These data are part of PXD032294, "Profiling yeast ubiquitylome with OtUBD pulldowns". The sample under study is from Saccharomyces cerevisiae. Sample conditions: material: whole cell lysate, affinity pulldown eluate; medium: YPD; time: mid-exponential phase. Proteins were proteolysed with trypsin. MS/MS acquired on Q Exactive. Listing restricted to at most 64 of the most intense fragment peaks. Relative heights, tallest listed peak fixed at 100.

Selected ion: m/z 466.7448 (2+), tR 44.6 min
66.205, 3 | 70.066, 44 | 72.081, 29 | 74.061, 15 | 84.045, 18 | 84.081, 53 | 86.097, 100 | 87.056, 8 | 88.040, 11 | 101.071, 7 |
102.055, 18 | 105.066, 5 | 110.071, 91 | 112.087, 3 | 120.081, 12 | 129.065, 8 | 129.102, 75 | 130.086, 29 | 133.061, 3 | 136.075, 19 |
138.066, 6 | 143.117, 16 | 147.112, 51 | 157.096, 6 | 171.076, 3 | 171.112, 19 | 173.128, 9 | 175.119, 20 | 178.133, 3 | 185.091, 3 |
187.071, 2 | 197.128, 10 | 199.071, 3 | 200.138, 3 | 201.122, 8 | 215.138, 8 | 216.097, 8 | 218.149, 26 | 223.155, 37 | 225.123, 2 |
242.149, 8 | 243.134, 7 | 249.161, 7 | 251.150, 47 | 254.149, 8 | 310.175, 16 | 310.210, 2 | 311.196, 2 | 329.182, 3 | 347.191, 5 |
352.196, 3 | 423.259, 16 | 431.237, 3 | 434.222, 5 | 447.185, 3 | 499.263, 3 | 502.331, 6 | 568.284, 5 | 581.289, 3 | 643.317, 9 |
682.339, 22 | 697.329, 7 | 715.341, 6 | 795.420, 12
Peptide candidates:
#1 HLTFSEAK [99%]
Mass error: -1.4 ppm; Matched intensity: 67%; Bond coverage: 7 of 7; From protein: Flap endonuclease 1 (RAD27, P26793); Protein positions: 191-198; Organism: Saccharomyces cerevisiae; Order taken from the database: none
Fragment assignments:
74.061  imm. T
84.045  imm. E-H2O
84.081  imm. K-NH3
86.097  imm. L/I
102.055  imm. E
110.071  imm. H
120.081  imm. F
129.102  y1-H2O
130.086  y1-NH3
147.112  y1
197.128  internal LT-H2O
200.138  y2-H2O
201.122  y2-NH3
215.138  internal LT
218.149  y2
223.155  a2
251.150  b2
329.182  y3-H2O
347.191  y3
352.196  b3
434.222  y4
499.263  b4
568.284  b5-H2O
581.289  y5
682.339  y6
697.329  b6-H2O
715.341  b6
795.420  y7